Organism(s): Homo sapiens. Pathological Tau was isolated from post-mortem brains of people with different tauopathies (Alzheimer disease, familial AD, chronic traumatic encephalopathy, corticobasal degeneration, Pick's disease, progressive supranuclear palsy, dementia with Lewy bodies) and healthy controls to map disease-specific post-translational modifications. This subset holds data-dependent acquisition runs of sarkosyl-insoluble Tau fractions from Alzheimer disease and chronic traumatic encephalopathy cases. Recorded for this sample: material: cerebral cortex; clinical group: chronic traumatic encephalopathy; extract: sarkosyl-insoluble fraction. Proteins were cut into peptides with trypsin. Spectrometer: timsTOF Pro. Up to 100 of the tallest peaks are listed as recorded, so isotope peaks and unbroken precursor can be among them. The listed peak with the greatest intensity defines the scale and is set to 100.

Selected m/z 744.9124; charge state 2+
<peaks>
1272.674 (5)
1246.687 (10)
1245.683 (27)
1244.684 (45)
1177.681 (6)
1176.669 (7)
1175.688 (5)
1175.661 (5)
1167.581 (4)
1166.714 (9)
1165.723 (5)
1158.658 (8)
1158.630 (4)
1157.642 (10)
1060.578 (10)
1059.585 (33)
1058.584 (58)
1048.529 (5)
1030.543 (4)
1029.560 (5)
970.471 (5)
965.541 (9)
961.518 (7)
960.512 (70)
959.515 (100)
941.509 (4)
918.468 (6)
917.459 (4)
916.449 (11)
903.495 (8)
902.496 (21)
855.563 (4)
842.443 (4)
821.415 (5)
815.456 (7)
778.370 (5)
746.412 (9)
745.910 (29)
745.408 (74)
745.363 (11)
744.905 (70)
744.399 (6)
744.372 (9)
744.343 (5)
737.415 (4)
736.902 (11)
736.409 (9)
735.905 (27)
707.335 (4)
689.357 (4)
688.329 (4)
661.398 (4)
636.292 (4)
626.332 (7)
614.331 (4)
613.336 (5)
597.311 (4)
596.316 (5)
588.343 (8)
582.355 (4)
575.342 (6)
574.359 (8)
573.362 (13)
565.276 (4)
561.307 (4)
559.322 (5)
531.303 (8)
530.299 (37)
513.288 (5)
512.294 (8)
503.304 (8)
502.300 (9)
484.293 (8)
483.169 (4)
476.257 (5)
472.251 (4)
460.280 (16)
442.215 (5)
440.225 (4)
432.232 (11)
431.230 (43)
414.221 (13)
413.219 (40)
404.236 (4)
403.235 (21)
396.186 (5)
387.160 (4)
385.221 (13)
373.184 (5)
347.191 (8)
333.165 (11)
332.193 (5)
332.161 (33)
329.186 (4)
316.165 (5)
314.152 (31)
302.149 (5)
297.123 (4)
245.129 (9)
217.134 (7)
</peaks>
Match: PFSVVGSNQLIEAK
Chance of being right: 0.99
Mods: none
Chemical formula: C67H109N17O21
Explained intensity: 75%
Cleavages seen: 9 of 13
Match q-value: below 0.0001
Source protein: Septin-2 (SEPTIN2, Q15019)
Protein's organism: Homo sapiens
Neutral mass: 1487.810 Da
Residues the ladder does not order: P1-F2, N8-Q9, E12-K14
Interpreted peaks:
- a2, 217.134
- b2, 245.129
- b3-H2O, 314.152
- y3-H2O, 329.186
- b3, 332.161
- b3 iso1, 333.165
- y3, 347.191
- internal GSNQ, 387.160
- a4, 403.235
- a4 iso1, 404.236
- b4-H2O, 413.219
- b4-H2O iso1, 414.221
- b4, 431.230
- b4 iso1, 432.232
- y4, 460.280
- a5, 502.300
- b5-H2O, 512.294
- b5, 530.299
- b5 iso1, 531.303
- y5, 573.362
- y12-NH3++, 614.331
- parent-H2O++, 735.905
- parent-H2O++ iso1, 736.409
- parent++, 744.905
- parent++ iso1, 745.408
- parent++ iso2, 745.910
- parent++ iso3, 746.412
- y7, 815.456
- y8, 902.496
- y8 iso1, 903.495
- b9, 916.449
- b9 iso1, 917.459
- y9-H2O, 941.509
- y9, 959.515
- y9 iso1, 960.512
- y9 iso2, 961.518
- y10, 1058.584
- y10 iso1, 1059.585
- y11, 1157.642
- y12, 1244.684
- y12 iso1, 1245.683
- y12 iso2, 1246.687